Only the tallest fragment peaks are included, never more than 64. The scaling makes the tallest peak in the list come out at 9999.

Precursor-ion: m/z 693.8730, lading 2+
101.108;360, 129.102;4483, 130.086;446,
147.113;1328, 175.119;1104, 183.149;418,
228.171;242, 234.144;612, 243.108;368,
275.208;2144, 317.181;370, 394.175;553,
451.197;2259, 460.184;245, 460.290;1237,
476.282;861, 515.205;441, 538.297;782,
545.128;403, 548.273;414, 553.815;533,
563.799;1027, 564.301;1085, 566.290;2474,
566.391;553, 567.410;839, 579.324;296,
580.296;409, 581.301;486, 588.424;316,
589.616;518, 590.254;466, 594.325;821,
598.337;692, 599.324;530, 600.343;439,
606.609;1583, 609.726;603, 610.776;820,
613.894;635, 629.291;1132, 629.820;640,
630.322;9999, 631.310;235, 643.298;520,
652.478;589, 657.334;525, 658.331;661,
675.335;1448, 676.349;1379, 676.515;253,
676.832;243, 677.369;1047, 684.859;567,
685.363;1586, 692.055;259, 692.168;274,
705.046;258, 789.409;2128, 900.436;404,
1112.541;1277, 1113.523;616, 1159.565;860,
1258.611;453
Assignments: y1 (147.113); y2 (275.208); y7 (789.409); y10 (1159.565); y10++ (580.296); y11++ (629.820); b2 (228.171); b5 (598.337); b10 (1112.541); y1-H2O (129.102); y1-NH3 (130.086); y6-NH3 (675.335); y8-NH3 (900.436); b5-NH3 (581.301); b6-H2O (677.369); a1 (101.108); precursor-H2O++ (684.859); precursor-NH3++ (685.363)
Likeliest peptide: KVNQQPNTSDKK (prob. 0.90)
Modifications: none
Chemical formula: C57H99N19O21
Error: +3.7 ppm
Cleavages seen: 5 of 11
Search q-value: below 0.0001
Source protein: Ubiquitin carboxyl-terminal hydrolase 14 (USP14, P54578)
Residues: 381-392
Species: Homo sapiens
Precursor neutral mass: 1385.731 Da

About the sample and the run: The sample under study is from Homo sapiens. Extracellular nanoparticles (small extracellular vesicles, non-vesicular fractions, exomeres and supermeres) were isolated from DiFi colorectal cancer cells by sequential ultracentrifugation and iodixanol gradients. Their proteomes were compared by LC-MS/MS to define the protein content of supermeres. Protease for the digest: trypsin. Fragmentation was carried out by HCD, with Q Exactive Plus as the instrument.